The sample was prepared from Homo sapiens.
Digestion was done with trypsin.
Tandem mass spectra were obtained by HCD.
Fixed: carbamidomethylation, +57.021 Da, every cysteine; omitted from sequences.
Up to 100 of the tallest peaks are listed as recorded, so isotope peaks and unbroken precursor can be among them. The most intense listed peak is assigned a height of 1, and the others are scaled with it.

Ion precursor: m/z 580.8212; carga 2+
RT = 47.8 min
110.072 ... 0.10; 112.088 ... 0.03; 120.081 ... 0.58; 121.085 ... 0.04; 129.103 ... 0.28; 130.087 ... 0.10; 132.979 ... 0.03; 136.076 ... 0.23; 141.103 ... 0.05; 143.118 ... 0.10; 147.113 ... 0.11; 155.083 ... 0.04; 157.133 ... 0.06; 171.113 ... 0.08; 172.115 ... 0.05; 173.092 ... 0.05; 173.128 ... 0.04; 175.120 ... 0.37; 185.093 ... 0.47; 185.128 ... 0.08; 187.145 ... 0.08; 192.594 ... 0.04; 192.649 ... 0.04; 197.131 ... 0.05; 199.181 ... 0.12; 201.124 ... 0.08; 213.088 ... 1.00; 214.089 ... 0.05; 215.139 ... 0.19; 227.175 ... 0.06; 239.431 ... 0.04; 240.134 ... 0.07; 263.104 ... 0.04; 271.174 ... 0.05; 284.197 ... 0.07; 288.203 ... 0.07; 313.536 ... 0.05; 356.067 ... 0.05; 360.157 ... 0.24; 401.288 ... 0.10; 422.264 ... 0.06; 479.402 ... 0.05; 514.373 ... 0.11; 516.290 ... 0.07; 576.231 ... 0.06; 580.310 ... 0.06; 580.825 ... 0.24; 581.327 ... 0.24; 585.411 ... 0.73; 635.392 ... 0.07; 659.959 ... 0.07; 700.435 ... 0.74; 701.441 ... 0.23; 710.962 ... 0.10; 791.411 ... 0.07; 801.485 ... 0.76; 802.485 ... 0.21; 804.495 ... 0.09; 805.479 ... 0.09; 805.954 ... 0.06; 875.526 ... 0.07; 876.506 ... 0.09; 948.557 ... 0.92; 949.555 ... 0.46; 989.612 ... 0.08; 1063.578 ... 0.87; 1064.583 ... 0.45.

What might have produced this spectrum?
PDFTDAIILR
Probability correct: 99%
Could also be: nothing close

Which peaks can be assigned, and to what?
| m/z | ion |
|---|---|
| 175.120 | y1+ |
| 288.203 | y2+ |
| 401.288 | y3+ |
| 514.373 | y4+ |
| 585.411 | y5+ |
| 700.435 | y6+ |
| 801.485 | y7+ |
| 948.557 | y8+ |
| 1063.578 | y9+ |
| 213.088 | b2+ |
| 360.157 | b3+ |
| 576.231 | b5+ |
| 271.174 | y2-NH3+ |
| 185.093 | a2+ |
| 580.825 | precursor++ |
| 157.133 | internal AI-CO |
| 185.128 | internal AI |
| 199.181 | internal II-CO |
| 227.175 | internal II |
| 263.104 | internal DF |
| 112.088 | imm. R-NH3 |
| 120.081 | imm. F |
| 121.085 | imm. F M+1 |
| 214.089 | b2+ M+1 |
| 581.327 | precursor++ M+1 |
| 701.441 | y6+ M+1 |
| 802.485 | y7+ M+1 |
| 949.555 | y8+ M+1 |
| 1064.583 | y9+ M+1 |

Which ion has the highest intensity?
The ion b2+ accounts for m/z 213.088: the first 2 residues (PD), charge 1+.

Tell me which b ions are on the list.
b2, b3 and b5.

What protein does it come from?
Developmentally-regulated GTP-binding protein 2 (DRG2, P55039), residues 301 to 310.

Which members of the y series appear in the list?
y1, y2, y3, y4, y5, y6, y7, y8 and y9.